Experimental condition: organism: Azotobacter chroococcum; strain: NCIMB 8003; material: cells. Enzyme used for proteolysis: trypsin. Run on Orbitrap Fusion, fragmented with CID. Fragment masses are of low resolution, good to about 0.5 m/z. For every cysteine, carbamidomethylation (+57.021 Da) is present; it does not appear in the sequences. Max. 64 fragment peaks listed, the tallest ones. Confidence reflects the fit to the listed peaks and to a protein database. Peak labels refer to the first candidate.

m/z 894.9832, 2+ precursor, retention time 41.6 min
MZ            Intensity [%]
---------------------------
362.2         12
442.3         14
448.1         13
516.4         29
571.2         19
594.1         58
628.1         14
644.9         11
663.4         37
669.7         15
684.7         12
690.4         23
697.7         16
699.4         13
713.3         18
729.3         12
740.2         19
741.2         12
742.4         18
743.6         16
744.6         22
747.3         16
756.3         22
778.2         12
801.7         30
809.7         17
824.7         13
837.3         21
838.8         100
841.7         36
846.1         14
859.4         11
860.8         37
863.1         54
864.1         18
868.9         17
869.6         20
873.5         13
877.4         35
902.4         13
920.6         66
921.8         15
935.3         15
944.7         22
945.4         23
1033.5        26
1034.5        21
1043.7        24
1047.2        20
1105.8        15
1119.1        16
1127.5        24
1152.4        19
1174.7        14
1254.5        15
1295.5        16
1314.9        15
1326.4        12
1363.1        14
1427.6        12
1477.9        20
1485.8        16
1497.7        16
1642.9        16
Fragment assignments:
mz,ion
362.2,y(4)
442.3,b(4)
571.2,b(5)
663.4,y(7)
756.3,b(7)
778.2,y(8)
869.6,b(8)
902.4,y(10)-H2O
920.6,y(10)
1033.5,y(11)
1034.5,y(11) isotope
1427.6,b(14)
1642.9,b(17)
Call: KIAEENAIAADSITGTGK
Confidence in the match: tentative
Other candidates: KIAEENALAADSITGTGK, tentative
The I/L forms fit the peaks equally well.
Measured neutral mass: 1787.952 Da